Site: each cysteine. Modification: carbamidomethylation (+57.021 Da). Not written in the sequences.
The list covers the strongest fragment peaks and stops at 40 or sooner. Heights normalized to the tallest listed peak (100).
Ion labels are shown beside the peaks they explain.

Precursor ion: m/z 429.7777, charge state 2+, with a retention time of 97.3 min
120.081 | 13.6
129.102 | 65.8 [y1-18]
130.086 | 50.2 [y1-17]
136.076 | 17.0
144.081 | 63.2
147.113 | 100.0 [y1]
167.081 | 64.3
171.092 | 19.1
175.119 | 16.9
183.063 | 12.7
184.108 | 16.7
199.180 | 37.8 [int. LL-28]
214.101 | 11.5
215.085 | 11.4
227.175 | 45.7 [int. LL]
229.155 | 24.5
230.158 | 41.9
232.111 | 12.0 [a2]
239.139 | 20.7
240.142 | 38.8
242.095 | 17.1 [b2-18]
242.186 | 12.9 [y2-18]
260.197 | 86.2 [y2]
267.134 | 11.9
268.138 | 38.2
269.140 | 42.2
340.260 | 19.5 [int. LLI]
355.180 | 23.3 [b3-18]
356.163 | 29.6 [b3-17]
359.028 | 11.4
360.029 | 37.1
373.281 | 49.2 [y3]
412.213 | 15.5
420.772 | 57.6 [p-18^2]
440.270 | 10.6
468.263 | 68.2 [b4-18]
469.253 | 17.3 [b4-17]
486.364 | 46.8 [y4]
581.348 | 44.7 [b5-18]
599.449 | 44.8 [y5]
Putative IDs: {"QMLLILK": "firm"}
Chemical formula: C40H75N9O9S
Precursor error: +0.0 ppm
Share of listed intensity explained: 61%
Source protein: AarF domain-containing protein kinase 1 (Adck1, Q9D0L4)
Location: 427-433

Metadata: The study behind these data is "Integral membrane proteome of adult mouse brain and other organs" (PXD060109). The sample was sourced from Mus musculus. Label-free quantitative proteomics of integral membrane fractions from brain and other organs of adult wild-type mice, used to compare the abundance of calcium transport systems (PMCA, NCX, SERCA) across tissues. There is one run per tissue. Sample details: genotype: wild type; material: heart; extract: integral membrane fraction (carbonate-extracted); time: adult. For digestion, trypsin was used.